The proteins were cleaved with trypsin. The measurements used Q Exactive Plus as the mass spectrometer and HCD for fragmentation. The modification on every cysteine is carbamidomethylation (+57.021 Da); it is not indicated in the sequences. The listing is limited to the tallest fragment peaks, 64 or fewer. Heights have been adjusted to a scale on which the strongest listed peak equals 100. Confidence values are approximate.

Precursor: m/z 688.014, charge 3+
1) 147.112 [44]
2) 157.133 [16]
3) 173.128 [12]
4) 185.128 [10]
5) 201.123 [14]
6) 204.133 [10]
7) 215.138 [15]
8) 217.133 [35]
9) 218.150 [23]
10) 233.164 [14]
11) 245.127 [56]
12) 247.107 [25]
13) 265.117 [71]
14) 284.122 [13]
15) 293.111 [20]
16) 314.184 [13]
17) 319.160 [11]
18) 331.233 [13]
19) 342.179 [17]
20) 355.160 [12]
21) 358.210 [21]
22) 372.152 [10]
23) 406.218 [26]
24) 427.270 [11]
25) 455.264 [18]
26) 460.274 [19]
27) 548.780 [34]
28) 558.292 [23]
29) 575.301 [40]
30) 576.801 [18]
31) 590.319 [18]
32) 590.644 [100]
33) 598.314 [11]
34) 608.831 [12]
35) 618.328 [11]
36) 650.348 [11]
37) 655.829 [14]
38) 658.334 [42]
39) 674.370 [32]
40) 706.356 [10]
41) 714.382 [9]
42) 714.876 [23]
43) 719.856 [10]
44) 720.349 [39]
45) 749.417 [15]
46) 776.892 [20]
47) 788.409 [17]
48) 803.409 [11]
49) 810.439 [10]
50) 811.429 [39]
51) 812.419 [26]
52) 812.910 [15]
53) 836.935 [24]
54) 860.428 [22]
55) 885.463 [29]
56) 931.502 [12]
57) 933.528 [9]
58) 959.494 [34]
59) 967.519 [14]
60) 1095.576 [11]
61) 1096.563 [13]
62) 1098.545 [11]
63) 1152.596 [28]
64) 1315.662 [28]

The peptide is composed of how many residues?
The peptide is 19 residues long.

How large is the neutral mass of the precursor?
It comes to 2061.020 Da, via (m/z − 1.00728) × 3.

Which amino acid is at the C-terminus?
Lysine, K.

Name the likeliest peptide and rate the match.
EYPPFIYGGAGVHVN[Deamidated]ELAK
ID confidence: 99%

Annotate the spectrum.
147.112 [y1], 157.133 [internal-LA-CO], 185.128 [internal-LA], 201.123 [y2-NH3], 217.133 [internal-PF-CO], 218.150 [y2], 245.127 [internal-PF], 265.117 [a2], 293.111 [b2], 331.233 [y3], 342.179 [internal-PPF], 358.210 [internal-PFI], 372.152 [b3-H2O], 406.218 [y7++], 455.264 [internal-PPFI], 460.274 [y4], 558.292 [y16+++], 575.301 [y5], 576.801 [y12++], 590.644 [y17+++], 618.328 [internal-PPFIY], 658.334 [y13++], 674.370 [y6], 706.356 [y14-NH3++], 714.876 [y14++], 788.409 [y15++], 811.429 [y7], 836.935 [y16++], 885.463 [y17++], 967.519 [y9], 1095.576 [y11], 1152.596 [y12], 1315.662 [y13]